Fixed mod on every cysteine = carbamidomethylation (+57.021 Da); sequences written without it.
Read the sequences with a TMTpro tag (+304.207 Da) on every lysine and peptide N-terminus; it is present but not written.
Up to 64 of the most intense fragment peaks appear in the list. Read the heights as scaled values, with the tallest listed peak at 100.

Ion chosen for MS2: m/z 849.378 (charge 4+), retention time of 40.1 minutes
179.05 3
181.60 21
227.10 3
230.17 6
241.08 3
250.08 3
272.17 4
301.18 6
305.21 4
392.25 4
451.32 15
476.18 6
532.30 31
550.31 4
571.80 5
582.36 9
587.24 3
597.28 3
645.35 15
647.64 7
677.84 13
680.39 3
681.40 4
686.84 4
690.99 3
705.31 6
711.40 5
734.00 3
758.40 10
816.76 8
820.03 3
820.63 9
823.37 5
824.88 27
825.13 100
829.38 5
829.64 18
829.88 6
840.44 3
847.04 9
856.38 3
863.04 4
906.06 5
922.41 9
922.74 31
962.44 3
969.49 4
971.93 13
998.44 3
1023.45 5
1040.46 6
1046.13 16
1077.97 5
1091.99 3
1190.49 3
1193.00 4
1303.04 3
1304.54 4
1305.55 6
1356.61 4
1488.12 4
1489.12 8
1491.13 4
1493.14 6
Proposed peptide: SAS(+79.97)PEPMRPDGREEDEEEEEEMK
Conf.: 98%
Elemental formula: C123[13C]14H219N32[15N]4O57PS2 | Calculated monoisotopic mass: 3393.4875 Da | Matched intensity: 50% | Bond coverage: 11 of 22 | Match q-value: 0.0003 | Observed mass: 3393.483 Da | Order taken from the database: A2-S3, P4-E5, P6-R8, P9-D10, G11-D15
Fragment annotation: 305.21 -> whole tag | 392.25 -> b1 | 451.32 -> y1 | 532.30 -> b3-H3PO4 | 571.80 -> b8-H3PO4^2 | 582.36 -> y2 | 597.28 -> PMRPD internal | 677.84 -> b10-H3PO4^2 | 711.40 -> y3 | 758.40 -> b5-H3PO4 | 824.88 -> p-H3PO4^4 | 825.13 -> p-H3PO4^4 13C | 840.44 -> y4 | 847.04 -> y18^3 | 856.38 -> b5 | 922.41 -> y20^3 | 969.49 -> y5 | 971.93 -> y13^2 | 1077.97 -> y15^2 | 1356.61 -> y8

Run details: Source species: Mus musculus. Conditions of this sample: strain: Collaborative Cross strains (mixed in multiplex); material: heart; treatment: fasted 6 hours; extract: Fe-NTA phosphopeptide enrichment; multiplexed samples: male and female mice of 58 Collaborative Cross strains plus pooled reference. Protease used: trypsin. Fragmentation was carried out by HCD.